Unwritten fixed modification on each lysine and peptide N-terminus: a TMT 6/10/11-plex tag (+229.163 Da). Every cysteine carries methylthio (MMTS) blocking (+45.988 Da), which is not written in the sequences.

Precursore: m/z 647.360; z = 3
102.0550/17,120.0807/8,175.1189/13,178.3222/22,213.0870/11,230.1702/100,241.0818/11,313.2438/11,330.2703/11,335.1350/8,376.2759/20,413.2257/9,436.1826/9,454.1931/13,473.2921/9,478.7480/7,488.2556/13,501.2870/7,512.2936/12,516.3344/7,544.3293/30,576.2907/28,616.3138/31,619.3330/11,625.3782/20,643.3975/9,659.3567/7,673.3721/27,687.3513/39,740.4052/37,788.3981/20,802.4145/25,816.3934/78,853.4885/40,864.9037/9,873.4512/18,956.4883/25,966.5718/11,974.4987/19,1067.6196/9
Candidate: GIGTDEATIIDIVTHR - 99%
Cleavages seen: 10 of 15
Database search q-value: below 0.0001
Neutral mass: 1939.058 Da
Assignments: 102.0550 = imm. E; 175.1189 = y1; 230.1702 = tag ion; 413.2257 = y3; 512.2936 = y4; 625.3782 = y5; 673.3721 = b5; 740.4052 = y6; 802.4145 = b6; 853.4885 = y7; 873.4512 = b7; 956.4883 = b8-H2O; 966.5718 = y8; 974.4987 = b8; 1067.6196 = y9

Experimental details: Sample source (organism): Mus musculus. Protein digestion was performed with trypsin. Mass spectrometer: Orbitrap Fusion Lumos.